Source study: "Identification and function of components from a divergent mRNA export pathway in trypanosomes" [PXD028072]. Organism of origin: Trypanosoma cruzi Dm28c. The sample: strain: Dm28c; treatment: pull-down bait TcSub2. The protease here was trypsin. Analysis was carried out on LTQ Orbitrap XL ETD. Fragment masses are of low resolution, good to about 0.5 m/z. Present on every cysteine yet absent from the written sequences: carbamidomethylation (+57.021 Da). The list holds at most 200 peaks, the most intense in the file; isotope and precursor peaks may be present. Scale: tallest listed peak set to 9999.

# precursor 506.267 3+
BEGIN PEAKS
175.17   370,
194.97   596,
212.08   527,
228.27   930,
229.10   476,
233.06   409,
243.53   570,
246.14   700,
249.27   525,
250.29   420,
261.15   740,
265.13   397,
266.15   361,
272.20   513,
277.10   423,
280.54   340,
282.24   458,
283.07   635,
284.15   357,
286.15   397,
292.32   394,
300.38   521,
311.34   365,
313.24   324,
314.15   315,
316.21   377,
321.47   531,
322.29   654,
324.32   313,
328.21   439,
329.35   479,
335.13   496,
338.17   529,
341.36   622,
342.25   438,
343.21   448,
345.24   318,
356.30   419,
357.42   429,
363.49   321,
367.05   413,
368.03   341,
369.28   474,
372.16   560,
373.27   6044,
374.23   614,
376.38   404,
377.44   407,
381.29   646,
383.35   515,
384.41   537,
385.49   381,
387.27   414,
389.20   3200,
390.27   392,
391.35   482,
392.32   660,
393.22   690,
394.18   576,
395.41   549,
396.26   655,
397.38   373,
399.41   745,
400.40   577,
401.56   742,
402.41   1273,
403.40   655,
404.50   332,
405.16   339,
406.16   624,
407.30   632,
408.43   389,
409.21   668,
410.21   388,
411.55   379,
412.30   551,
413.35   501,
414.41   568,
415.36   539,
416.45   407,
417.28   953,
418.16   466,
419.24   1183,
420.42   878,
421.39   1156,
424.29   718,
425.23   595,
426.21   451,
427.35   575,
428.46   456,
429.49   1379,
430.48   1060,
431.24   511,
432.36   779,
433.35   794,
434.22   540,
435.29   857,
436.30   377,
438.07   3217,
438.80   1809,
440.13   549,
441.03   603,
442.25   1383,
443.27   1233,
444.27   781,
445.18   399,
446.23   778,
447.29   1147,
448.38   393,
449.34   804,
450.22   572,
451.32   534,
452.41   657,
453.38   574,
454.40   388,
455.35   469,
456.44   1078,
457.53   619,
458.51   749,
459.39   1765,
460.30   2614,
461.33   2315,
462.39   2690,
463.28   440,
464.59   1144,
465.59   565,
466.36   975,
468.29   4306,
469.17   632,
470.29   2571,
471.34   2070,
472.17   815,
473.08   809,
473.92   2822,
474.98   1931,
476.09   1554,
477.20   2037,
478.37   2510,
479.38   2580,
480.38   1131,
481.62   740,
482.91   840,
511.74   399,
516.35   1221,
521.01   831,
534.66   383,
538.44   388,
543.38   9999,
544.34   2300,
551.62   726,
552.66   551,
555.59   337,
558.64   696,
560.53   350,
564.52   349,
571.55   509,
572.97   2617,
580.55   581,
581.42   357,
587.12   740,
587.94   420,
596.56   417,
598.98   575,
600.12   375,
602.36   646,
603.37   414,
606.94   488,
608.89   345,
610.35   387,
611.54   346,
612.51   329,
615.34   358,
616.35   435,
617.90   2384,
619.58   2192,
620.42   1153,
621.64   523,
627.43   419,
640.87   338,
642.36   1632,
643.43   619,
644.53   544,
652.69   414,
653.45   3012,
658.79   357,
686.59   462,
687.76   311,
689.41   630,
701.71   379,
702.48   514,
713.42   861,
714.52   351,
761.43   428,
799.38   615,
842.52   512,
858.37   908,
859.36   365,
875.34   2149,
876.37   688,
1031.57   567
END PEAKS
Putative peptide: NPAGHPTEAVGLPTR (confidence 99%)
Mods: none | Calculated mass: 1515.7794 Da | Intensity explained: 27% | Backbone bonds with an ion: 8 of 14 | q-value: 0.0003 | Protein match: Retrotransposon hot spot (RHS) protein (TCDM_13059, V5AP89) | Taxon: Trypanosoma cruzi | Precursor neutral mass: 1515.779 Da
Peak annotations:
  212.08 b2
  373.27 y3
  374.23 y3 iso1
  438.07 b9^2
  468.29 y14^3 or y4-18
  477.20 b5
  516.35 b11^2
  521.01 y10^2
  543.38 y5
  544.34 y5 iso1
  572.97 b12^2
  617.90 y12^2
  642.36 y6
  643.43 y6 iso1
  653.45 y13^2
  713.42 y7
  714.52 y7 iso1
  875.34 b9
  876.37 b9 iso1
  1031.57 b11